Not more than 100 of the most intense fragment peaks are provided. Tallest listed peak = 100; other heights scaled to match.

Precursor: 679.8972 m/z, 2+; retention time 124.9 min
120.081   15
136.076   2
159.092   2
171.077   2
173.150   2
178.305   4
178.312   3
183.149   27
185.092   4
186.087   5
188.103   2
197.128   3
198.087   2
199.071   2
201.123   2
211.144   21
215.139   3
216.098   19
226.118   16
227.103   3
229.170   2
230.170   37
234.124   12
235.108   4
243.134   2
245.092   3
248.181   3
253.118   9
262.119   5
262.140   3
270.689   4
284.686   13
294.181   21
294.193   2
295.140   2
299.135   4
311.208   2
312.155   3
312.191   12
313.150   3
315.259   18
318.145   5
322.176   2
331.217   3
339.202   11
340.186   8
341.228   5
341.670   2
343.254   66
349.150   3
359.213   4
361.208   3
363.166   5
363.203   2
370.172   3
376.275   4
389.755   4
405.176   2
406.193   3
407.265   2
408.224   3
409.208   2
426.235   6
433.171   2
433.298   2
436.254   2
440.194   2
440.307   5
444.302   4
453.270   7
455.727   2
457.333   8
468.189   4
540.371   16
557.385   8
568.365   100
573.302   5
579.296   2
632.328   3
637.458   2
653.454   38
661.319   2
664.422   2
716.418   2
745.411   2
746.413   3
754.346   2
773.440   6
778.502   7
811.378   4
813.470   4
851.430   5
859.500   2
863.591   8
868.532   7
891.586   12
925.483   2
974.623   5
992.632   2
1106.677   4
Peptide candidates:
#1 (tmt)-LPQLPITNFS (99%)
PTMs: a TMT 6/10/11-plex tag on the N-terminus; Elemental formula: C61[13C]4H104N13[15N]O17; Precursor mass error: -0.7 ppm; Cleavages seen: 7 of 9; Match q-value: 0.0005; From protein: Filamin-A (Flna, Q8BTM8); Position in protein: 180-189; Protein's organism: Mus musculus; Neutral mass: 1357.780 Da
Peak assignments: 253.118 -> y2 | 343.254 -> b1 | 440.307 -> b2 | 568.365 -> b3 | 778.502 -> b5 | 891.586 -> b6 | 992.632 -> b7 | 1106.677 -> b8 | 235.108 -> y2-H2O | 349.150 -> y3-H2O | 661.319 -> y6-NH3 | 664.422 -> b4-NH3 | 974.623 -> b7-H2O | 315.259 -> a1 | 540.371 -> a3 | 863.591 -> a6 | 294.181 -> internal PIT-H2O | 312.191 -> internal PIT | 339.202 -> internal PQL | 363.166 -> internal TNF | 426.235 -> internal PITN | 436.254 -> internal PQLP | 573.302 -> internal PITNF | 120.081 -> F immonium | 230.170 -> whole tag

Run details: The sample is from Mus musculus. Sample details: material: jejunal tissue. The protease used was trypsin. Recorded with HCD fragmentation (instrument: Orbitrap Fusion Lumos).